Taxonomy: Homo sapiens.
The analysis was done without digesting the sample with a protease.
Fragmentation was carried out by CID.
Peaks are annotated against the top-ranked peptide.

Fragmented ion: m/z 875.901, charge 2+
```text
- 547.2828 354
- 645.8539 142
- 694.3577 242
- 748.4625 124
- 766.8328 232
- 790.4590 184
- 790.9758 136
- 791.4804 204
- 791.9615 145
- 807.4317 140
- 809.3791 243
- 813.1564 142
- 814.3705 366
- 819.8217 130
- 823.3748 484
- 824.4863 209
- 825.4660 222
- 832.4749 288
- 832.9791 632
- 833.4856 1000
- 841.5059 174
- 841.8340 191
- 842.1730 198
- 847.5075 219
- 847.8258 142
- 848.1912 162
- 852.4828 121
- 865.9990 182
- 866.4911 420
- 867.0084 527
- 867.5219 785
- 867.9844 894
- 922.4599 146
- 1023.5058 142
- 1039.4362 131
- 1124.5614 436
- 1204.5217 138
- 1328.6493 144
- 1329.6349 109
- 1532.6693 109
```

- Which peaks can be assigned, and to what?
  b15^2+: 823.3748
y10: 1124.5614
b15-H2O^2+: 814.3705
y5: 547.2828
y6: 694.3577
b14^2+: 766.8328
y8: 922.4599
y12: 1328.6493
y9: 1023.5058
y7: 807.4317
b11: 1204.5217
b10-H2O: 1039.4362
b14: 1532.6693

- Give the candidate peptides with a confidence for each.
  SDGYGFTTDLFGRDLS (very high)

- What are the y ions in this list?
  y5, y6, y7, y8, y9, y10 and y12.

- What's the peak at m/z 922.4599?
  The peak at m/z 922.4599 is y8: the last 8 residues (DLFGRDLS), charge 1+.